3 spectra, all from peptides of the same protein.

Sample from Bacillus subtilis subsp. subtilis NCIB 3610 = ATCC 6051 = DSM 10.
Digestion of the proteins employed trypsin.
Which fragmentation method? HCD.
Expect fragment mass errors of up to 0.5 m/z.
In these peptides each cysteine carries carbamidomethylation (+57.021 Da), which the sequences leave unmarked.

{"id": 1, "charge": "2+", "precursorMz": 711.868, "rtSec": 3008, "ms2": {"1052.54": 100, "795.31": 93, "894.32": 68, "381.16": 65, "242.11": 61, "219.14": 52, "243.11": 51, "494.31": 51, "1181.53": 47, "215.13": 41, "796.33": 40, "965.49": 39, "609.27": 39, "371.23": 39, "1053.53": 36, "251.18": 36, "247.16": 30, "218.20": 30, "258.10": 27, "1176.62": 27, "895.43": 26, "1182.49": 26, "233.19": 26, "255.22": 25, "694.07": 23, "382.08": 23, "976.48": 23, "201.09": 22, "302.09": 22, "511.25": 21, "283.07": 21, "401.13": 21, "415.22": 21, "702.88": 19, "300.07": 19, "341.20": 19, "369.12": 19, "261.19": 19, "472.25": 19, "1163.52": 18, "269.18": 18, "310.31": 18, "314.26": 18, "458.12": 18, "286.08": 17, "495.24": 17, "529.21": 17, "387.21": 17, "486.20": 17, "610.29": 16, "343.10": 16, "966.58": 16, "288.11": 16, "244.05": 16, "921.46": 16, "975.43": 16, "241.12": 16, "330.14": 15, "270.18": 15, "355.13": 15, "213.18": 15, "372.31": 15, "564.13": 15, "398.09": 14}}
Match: AGLESAVWDIYAK (99%)
Ion assignments: 201.09 = y2-NH3, 218.20 = y2, 242.11 = b3, 343.10 = a4, 371.23 = b4, 381.16 = y3, 382.08 = y3 isotope, 458.12 = b5, 494.31 = y4, 495.24 = y4 isotope, 511.25 = b6-H2O, 529.21 = b6, 609.27 = y5, 702.88 = precursor-H2O++, 795.31 = y6, 796.33 = y6 isotope, 894.32 = y7, 895.43 = y7 isotope, 965.49 = y8, 966.58 = y8 isotope, 1052.54 = y9, 1053.53 = y9 isotope, 1163.52 = y10-H2O, 1181.53 = y10, 1182.49 = y10 isotope

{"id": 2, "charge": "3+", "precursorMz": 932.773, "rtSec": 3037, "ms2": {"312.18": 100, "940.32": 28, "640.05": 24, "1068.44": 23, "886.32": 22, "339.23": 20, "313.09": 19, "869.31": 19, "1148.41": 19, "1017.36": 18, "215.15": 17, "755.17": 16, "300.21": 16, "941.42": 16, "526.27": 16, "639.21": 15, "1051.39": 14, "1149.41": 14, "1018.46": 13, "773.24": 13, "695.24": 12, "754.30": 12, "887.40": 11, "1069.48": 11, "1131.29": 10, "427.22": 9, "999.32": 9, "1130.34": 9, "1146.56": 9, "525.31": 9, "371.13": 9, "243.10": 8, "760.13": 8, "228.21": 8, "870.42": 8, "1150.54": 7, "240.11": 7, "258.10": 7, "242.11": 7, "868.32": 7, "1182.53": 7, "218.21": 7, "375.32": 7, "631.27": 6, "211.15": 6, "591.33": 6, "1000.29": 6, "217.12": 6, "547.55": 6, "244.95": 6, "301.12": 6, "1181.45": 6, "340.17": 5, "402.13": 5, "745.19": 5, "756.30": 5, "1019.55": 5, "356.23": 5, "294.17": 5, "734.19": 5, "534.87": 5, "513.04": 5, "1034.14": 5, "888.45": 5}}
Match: ELDDYHLMMIEQPLQADDIVDHR (99%)
Ion assignments: 215.15 = a2, 243.10 = b2, 294.17 = y2-H2O, 312.18 = y2, 427.22 = y3, 526.27 = y4, 534.87 = y9++, 591.33 = y10++, 639.21 = y5, 640.05 = y11++, 754.30 = y6, 755.17 = b6-H2O, 756.30 = b6-H2O isotope, 773.24 = b6, 868.32 = b7-H2O, 869.31 = y7, 870.42 = y7 isotope, 886.32 = b7, 887.40 = b7 isotope, 940.32 = y8, 941.42 = y8 isotope, 999.32 = b8-H2O, 1000.29 = b8-H2O isotope, 1017.36 = b8, 1018.46 = b8 isotope, 1051.39 = y9-NH3, 1068.44 = y9, 1069.48 = y9 isotope, 1130.34 = b9-H2O, 1148.41 = b9, 1149.41 = b9 isotope, 1181.45 = y10

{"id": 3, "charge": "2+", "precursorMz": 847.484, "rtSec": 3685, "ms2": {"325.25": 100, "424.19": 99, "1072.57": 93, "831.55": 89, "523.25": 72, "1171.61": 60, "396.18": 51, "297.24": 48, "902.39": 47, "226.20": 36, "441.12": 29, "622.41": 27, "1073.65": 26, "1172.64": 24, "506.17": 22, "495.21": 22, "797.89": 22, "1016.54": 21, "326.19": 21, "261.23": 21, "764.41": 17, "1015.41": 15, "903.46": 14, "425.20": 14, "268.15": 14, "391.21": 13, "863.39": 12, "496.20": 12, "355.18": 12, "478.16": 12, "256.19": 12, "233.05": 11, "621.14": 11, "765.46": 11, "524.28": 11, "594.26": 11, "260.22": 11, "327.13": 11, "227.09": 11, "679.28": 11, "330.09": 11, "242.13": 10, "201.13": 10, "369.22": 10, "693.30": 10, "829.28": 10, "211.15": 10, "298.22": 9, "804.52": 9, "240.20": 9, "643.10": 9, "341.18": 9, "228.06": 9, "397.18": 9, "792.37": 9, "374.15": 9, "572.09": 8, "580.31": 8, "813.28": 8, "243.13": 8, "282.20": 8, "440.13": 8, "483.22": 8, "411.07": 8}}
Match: VPAGVVVGLAPLDDMLK (99%)
Ion assignments: 240.20 = a3, 242.13 = y2-H2O, 260.22 = y2, 268.15 = b3, 297.24 = a4, 325.25 = b4, 374.15 = y3-NH3, 391.21 = y3, 396.18 = a5, 424.19 = b5, 425.20 = b5 isotope, 495.21 = a6, 506.17 = y4, 523.25 = b6, 524.28 = b6 isotope, 621.14 = y5, 622.41 = b7, 679.28 = b8, 792.37 = b9, 797.89 = y16++, 831.55 = y7, 863.39 = b10, 902.39 = y8, 903.46 = y8 isotope, 1015.41 = y9, 1072.57 = y10, 1171.61 = y11, 1172.64 = y11 isotope

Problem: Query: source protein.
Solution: o-succinylbenzoate synthase (menC, O34514).

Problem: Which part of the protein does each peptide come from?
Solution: AGLESAVWDIYAK (103-115), VPAGVVVGLAPLDDMLK (132-148), ELDDYHLMMIEQPLQADDIVDHR (204-226).

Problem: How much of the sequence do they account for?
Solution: 14%, that is 53 of 371 residues.